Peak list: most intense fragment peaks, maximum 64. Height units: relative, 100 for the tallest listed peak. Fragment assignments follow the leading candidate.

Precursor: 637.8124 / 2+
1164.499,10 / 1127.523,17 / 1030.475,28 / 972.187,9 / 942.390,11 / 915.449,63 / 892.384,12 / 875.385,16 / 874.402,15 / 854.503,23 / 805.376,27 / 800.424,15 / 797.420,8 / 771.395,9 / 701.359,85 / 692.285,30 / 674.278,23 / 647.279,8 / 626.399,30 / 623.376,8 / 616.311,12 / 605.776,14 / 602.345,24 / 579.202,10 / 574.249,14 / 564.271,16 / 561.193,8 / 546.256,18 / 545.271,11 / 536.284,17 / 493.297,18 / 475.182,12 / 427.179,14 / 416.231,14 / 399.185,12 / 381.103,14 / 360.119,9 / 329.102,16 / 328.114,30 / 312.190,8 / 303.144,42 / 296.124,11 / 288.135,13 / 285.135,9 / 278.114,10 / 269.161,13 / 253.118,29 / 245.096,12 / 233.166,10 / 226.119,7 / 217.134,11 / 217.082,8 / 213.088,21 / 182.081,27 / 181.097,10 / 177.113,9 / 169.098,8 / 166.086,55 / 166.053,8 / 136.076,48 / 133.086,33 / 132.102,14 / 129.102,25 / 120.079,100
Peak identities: y1 +F = 166.086 | y2 +H = 303.144 | y3 +L = 416.231 | y6 +PTS = 701.359 | y7 +V = 800.424 | y8 +D = 915.449 | y9 +D = 1030.475 | y10 +P = 1127.523 | y10^2 = 564.271 | b4 = 475.182 | b5 +V = 574.249 | y2-H2O = 285.135 | b10-H2O^2 = 546.256 | a2 = 217.134 | internal-PDD = 328.114 | internal-PDDV = 427.179 | internal-PTSLH = 536.284 | immonium F = 120.079
Possible peptides:
#1 FPDDVPTSLHF | 99%
Elemental formula: C60H83N13O18
Monoisotopic mass: 1273.5979 Da
Mass error: +9.7 ppm
Intensity explained: 44%
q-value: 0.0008
Protein match: KAT8 regulatory NSL complex subunit 1 (KANSL1, Q7Z3B3)
Residues: 671-681
Species: Homo sapiens
Observed mass: 1273.610 Da

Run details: Sample source (organism): Homo sapiens. The sample: strain: C1R.B*35:01; material: B-lymphoblastoid cells; genotype: transfected with HLA-B*35:01; treatment: uninfected; extract: HLA class I peptides immunopurified with W6/32 antibody; fraction: pool 9. Enzyme field: none; sample not digested. Mass spectrometer: Q Exactive.